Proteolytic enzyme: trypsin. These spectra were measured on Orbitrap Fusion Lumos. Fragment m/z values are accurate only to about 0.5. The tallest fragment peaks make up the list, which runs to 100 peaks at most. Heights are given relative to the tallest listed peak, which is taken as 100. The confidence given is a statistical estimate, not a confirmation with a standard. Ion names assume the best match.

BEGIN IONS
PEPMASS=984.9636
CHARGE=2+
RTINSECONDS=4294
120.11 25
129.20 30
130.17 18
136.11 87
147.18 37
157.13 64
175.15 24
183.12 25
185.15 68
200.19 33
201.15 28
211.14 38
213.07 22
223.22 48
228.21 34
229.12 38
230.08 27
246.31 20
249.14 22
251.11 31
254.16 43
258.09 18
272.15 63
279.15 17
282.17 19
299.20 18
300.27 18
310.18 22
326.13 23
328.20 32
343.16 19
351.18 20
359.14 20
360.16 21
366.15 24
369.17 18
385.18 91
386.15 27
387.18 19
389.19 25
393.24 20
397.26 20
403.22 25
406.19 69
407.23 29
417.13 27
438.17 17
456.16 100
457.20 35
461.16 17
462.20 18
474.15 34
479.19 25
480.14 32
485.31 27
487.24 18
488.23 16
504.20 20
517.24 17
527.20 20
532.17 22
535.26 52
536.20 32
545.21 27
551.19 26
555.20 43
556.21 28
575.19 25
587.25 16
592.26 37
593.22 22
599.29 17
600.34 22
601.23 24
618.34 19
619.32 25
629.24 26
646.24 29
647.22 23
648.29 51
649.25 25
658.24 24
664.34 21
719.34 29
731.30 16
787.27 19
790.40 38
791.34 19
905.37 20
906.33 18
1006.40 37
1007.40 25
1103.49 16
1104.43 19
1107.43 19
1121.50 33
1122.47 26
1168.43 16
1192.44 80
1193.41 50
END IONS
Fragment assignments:
ion	m/z
y1+	175.15
y4+	535.26
y5+	664.34
y10++	555.20
b6+	648.29
y1-H2O+	157.13
y4-H2O+	517.24
b3-H2O+	272.15
b6+ isotope	649.25
What it could be: {"MTGRMALVMGAEGEGM[Oxidation]RR": 0.50, "M[Oxidation]TGRMALVMGAEGEGMRR": 0.35, "MTGRM[Oxidation]ALVMGAEGEGMRR": 0.05}
These differ only in where the modification sits.